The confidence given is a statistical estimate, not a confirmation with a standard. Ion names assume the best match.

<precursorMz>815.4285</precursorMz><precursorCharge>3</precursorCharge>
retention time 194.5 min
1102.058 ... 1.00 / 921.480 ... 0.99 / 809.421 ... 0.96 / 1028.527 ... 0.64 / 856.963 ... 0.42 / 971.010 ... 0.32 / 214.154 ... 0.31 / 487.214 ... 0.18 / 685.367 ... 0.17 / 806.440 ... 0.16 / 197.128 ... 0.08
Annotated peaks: a2 at 214.154 | b4-NH3 at 487.214 | y12 2+ at 685.367 | y14 2+ at 806.440 | precursor-H2O 3+ at 809.421 | y15 2+ at 856.963 | y16 2+ at 921.480 | y17 2+ at 971.010 | y18 2+ at 1028.527 | y19 2+ at 1102.058
Peptide: QLFDVETLELPTRSDIEPSVR (prob. 0.90)
Modifications: none | Monoisotopic mass: 2443.2595 Da | Precursor mass error: +1.7 ppm | Matched intensity: 99% | Backbone bonds with an ion: 7 of 20 | From protein: KAP NTPase domain-containing protein (PP_1936, Q88LJ5) | Species: Pseudomonas putida | Precursor neutral mass: 2443.264 Da | Order not shown by the fragments: Q1-L2, L8-E9, L10-R21

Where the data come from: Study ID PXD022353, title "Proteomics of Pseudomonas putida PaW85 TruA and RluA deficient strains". The sample was taken from Pseudomonas putida KT2440. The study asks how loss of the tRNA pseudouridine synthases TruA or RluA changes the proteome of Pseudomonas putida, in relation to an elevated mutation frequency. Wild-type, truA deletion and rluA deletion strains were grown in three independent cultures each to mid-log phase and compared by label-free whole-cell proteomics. Sample conditions: strain: PaW85 (KT2440 isogenic); material: whole cells; genotype: wild type; medium: M9 glucose + casamino acids; time: mid-log phase. Peptides were generated by digestion with trypsin. Run on LTQ Orbitrap XL.